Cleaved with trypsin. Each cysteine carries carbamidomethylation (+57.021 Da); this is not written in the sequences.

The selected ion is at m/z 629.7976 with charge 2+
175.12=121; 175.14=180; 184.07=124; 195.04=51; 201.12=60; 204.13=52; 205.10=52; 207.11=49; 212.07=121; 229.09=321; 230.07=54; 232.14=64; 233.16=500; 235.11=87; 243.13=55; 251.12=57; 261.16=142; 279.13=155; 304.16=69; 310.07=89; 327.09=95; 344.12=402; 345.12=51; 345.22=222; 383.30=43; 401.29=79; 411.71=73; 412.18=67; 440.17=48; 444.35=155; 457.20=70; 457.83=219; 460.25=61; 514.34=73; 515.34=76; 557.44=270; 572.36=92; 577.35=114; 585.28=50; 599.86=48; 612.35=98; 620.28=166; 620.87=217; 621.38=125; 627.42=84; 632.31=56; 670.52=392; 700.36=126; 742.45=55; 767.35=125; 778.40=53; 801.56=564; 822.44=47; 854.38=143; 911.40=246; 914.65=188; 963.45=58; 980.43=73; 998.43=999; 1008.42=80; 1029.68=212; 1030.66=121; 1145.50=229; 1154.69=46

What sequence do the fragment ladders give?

The precursor's neutral mass is 1257.581 Da, given m/z 629.7976 and charge 2+.

The y ions, taken from the C-terminus, build up from water plus a proton (19.018):
y1 175.12: +156.10 = R
y2 232.14: +57.02 = G
y3 345.22: +113.08 = L/I
y4 460.25: +115.03 = D
y5 620.28: +160.03 = C(+57.02)
y6 767.35: +147.07 = F
y7 854.38: +87.03 = S
y8 911.40: +57.02 = G
y9 998.43: +87.03 = S
y10 1145.50: +147.07 = F
Whole peptide (MH+) minus the last y ion: 113.09 = L/I

The match is IFSGSFCDIGR (calculated mass 1257.581 Da). Caveat: nothing in these steps tells L from I.

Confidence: 0.99
Fragment assignments: 175.12 is y1, 232.14 is y2, 233.16 is a2, 261.16 is b2, 345.22 is y3, 460.25 is y4, 620.28 is y5, 767.35 is y6, 854.38 is y7, 911.40 is y8, 980.43 is y9-18, 998.43 is y9, 1145.50 is y10